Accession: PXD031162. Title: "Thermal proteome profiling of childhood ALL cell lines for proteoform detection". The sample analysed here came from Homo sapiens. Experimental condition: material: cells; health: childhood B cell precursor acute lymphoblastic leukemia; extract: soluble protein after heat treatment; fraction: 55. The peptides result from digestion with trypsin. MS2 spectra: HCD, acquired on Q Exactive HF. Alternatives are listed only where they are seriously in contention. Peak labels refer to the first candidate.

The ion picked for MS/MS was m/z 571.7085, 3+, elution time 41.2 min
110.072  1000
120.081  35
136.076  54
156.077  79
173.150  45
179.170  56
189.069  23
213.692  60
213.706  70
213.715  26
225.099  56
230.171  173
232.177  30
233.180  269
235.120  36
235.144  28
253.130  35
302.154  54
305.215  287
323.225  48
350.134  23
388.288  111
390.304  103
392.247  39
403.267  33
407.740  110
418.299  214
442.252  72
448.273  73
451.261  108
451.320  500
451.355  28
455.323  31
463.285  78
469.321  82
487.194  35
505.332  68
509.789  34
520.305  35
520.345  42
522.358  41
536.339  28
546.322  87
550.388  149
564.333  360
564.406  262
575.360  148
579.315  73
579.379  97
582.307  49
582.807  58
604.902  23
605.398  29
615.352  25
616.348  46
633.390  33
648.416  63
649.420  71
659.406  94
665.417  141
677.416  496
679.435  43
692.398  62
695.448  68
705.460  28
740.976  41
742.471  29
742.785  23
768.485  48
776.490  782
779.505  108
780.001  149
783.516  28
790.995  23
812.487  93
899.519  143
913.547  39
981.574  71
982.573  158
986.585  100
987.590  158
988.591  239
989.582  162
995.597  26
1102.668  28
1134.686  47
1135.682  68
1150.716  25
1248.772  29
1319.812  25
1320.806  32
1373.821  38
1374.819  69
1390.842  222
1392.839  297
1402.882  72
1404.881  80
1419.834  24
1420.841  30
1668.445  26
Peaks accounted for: 451.32 y1, 564.41 y2, 679.44 y3, 776.49 y4, 604.90 y5(2+), 648.42 y6(2+), 418.30 b1, 505.33 b2, 469.32 b3(2+), 575.36 b5(2+), 390.30 a1, 305.22 cleaved tag, 605.40 y5(2+) isotope
Leading candidate: [TMTpro]-ISK[TMTpro]PDLK[TMTpro] (99%)
Precursor error: +1.1 ppm | Share of listed intensity explained: 25% | Bonds covered: 6 of 6 | Organism: Homo sapiens | Measured neutral mass: 1712.104 Da | Order not fixed by the main ion series: none